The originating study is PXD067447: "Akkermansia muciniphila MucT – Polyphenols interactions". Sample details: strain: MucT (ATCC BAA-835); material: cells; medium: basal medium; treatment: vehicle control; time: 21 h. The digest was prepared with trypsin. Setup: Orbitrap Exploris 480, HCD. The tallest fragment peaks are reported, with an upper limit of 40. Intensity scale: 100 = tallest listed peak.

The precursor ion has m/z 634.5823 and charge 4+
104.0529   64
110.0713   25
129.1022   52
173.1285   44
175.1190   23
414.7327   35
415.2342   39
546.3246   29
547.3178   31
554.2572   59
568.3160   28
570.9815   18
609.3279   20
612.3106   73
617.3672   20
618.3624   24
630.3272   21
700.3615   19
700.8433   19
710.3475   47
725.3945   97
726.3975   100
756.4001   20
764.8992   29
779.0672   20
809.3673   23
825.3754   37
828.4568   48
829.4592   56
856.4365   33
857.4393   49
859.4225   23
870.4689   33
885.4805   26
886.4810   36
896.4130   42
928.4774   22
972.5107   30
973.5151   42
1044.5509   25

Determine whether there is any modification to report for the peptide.
No modifications to list.

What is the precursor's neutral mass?
Using (m/z − 1.00728) × 4, the mass is 2534.300 Da.

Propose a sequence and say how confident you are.
SLDLRDGIHKVNYKADGVTYDR
Certainty: 0.99

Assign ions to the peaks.
554.2572 y4, 710.3475 y6, 173.1285 a2, 896.4130 y8, 825.3754 y7, 870.4689 b8, 764.8992 y13++, 568.3160 b10++, 110.0713 Imm-H, 175.1190 y1, 630.3272 precursor-NH3++++, 609.3279 b16+++, 779.0672 y20+++, 756.4001 b13++, 700.8433 y12++, 700.3615 b6, 570.9815 b15+++
Likely co-fragmented peptide: RPSGVDIMASGPNAGTQLK, charge 3, m/z 633.66; its peaks: 546.3246 y5, 612.3106 b6, 725.3945 b7, 828.4568 y8, 856.4365 b8, 885.4805 y9, 972.5107 y10